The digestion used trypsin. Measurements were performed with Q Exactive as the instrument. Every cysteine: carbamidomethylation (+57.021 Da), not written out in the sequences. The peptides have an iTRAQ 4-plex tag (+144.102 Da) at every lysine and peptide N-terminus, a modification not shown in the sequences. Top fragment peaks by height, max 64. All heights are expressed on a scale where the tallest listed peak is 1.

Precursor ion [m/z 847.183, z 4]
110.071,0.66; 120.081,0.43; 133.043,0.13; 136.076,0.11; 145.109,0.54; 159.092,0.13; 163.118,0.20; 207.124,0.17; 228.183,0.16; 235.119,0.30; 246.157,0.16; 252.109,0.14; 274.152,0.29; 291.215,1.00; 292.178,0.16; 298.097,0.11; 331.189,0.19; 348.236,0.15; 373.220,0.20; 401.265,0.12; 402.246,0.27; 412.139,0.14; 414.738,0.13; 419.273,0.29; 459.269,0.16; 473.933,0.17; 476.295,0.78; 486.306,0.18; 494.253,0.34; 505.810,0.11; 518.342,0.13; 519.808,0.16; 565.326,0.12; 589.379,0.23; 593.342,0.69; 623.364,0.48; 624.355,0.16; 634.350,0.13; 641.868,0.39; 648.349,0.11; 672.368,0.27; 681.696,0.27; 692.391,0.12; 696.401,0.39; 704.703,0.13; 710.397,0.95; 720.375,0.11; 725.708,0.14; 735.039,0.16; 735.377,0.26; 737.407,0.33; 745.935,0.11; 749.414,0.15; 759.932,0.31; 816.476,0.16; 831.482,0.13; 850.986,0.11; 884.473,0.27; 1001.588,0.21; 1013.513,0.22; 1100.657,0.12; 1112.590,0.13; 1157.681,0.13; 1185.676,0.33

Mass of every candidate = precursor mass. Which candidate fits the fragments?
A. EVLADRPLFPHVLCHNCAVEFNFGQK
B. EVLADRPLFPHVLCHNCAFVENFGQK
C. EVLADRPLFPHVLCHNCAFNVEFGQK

Candidate A: EVLADRPLFPHVLCHNCAVEFNFGQK.

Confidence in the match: 99%
What each peak is: 110.071 is imm H, 120.081 is imm F, 133.043 is imm C(cam), 145.109 is whole tag, 207.124 is internal PH-CO, 235.119 is internal PH, 246.157 is a1, 252.109 is internal HN, 274.152 is b1, 291.215 is y1, 298.097 is internal CH, 373.220 is b2, 401.265 is y2-H2O, 402.246 is y2-NH3, 412.139 is internal CHN, 414.738 is b6^2, 419.273 is y2, 459.269 is y3-NH3, 473.933 is b11^3, 476.295 is y3, 486.306 is b3, 519.808 is b8^2, 593.342 is b9^2, 623.364 is y4, 641.868 is b10^2, 672.368 is b5, 681.696 is b16^3, 710.397 is b11^2, 720.375 is y5-NH3, 735.039 is b17^3, 735.377 is b17^3+i, 737.407 is y5, 759.932 is b12^2, 816.476 is b13^2, 884.473 is y6, 1013.513 is y7, 1112.590 is y8, 1157.681 is a9, 1185.676 is b9